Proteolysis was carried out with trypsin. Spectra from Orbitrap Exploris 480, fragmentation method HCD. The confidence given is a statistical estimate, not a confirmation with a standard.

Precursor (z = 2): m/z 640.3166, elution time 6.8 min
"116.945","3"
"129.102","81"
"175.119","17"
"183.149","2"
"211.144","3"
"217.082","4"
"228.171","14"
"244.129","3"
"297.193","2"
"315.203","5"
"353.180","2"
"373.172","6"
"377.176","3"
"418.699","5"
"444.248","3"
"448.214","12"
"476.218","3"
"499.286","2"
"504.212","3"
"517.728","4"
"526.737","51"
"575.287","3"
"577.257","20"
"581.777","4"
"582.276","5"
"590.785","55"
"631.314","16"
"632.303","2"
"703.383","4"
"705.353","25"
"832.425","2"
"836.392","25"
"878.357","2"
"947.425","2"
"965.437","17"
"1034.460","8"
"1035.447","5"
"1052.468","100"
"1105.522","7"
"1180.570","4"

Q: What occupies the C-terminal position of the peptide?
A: Arginine, R.

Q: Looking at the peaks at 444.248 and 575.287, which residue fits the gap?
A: A gap of 131.039 fits methionine (M), residue mass 131.040.

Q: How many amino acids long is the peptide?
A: Peptide length = 11 residues.

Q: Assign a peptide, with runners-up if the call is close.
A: VKSEMKEASDR
Conf.: 0.90
Other contenders: none found

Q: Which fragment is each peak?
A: y1 +R at 175.119, y3 +SD at 377.176, y4 +A at 448.214, y5 +E at 577.257, y6 +K at 705.353, y6++ at 353.180, y7 +M at 836.392, y7++ at 418.699, y8 +E at 965.437, y9 +S at 1052.468, y9++ at 526.737, y10 +K at 1180.570, y10++ at 590.785, b2 +VK at 228.171, b3 +S at 315.203, b4 +E at 444.248, b5 +M at 575.287, b6 +K at 703.383, b7 +E at 832.425, b10 +ASD at 1105.522, y8-H2O at 947.425, y9-H2O at 1034.460, y9-NH3 at 1035.447, y9-H2O++ at 517.728, y10-H2O++ at 581.777, y10-NH3++ at 582.276, b2-NH3 at 211.144, b3-H2O at 297.193, parent-H2O++ at 631.314, internal SE at 217.082, internal KSEM at 476.218